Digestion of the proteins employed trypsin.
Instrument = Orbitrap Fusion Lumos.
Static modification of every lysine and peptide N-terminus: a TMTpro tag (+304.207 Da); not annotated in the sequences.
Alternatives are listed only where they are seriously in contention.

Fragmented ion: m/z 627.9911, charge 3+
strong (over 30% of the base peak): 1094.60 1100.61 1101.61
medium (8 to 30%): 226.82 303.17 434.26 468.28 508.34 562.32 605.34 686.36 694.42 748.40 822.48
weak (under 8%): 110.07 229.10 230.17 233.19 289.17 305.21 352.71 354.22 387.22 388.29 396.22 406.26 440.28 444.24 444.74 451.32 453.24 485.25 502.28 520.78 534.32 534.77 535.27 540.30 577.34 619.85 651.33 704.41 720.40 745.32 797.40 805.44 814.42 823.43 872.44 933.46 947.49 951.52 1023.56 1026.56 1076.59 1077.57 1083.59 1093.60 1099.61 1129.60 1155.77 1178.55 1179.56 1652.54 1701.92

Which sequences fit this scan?
YHVSNYQPSPMVR, 99%

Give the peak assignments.
502.28 y4
686.36 y6
814.42 y7
1178.55 y10
468.28 b1
605.34 b2
303.17 b2(2+)
704.41 b3
352.71 b3(2+)
396.22 b4(2+)
453.24 b5(2+)
534.77 b6(2+)
485.25 y4-NH3
797.40 y7-NH3
387.22 b4-H2O(2+)
444.24 b5-H2O(2+)
440.28 a1
577.34 a2
110.07 immonium H
305.21 cleaved tag
444.74 b5-H2O(2+) iso1
1179.56 y10 iso1

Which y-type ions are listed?
y4, y6, y7 and y10.

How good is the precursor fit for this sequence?
Since the calculated m/z is 627.9915, the error works out to -0.7 ppm.

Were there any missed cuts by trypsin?
It has none.

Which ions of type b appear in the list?
b1, b2, b3, b4, b5 and b6.